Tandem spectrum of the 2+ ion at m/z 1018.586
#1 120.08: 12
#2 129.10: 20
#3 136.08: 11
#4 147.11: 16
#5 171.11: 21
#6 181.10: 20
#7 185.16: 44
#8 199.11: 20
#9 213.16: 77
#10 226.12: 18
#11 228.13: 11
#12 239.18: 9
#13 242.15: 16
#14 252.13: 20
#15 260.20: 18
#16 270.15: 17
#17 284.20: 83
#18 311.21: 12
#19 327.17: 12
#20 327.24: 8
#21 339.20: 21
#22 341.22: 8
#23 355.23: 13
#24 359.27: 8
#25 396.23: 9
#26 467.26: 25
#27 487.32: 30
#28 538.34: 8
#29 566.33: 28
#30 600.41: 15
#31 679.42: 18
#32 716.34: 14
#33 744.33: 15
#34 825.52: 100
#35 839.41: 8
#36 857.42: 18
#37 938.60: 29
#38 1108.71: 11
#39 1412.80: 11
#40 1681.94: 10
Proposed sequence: IVAAPTAGSC[Carbamidomethyl]GILPGAIGAVLK
Conf.: confident, 99%
Lower-ranked matches: n/a
Formula: C91H158N24O26S; Backbone bonds with an ion: 12 of 21; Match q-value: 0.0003; From protein: L-serine dehydratase (sdhA, Q73MK2); Protein positions: 114-135; Taxon: Treponema denticola; Precursor neutral mass: 2035.157 Da; Stretches of unproven order: I1-V2, P5-A7, G8-C10, G11-I12, P14-A16, G18-A19
Peak annotations: 147.11 = y1+ +K; 260.20 = y2+ +L; 359.27 = y3+ +V; 487.32 = y5+ +GA; 600.41 = y6+ +I; 825.52 = y9+ +PGA; 938.60 = y10+ +L; 1108.71 = y12+ +GI; 1412.80 = y15+ +GSC[Carbamidomethyl]; 1681.94 = y18+ +PTA; 213.16 = b2+ +IV; 284.20 = b3+ +A; 355.23 = b4+ +A; 129.10 = y1-H2O+; 185.16 = a2+; 327.24 = a4+; 171.11 = internal VA; 181.10 = internal PT-H2O; 199.11 = internal PT; 226.12 = internal PGA; 228.13 = internal GAV; 242.15 = internal VAA; 252.13 = internal APT-H2O; 270.15 = internal APT; 327.17 = internal PTAG; 339.20 = internal VAAP; 341.22 = internal IGAV; 396.23 = internal PGAIG; 467.26 = internal PGAIGA

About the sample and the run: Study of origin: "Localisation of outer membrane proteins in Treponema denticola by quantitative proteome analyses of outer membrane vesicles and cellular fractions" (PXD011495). The origin of the sample is Treponema denticola ATCC 35405. The protease used was trypsin. Instrument used: Q Exactive. Fragmentation used: HCD.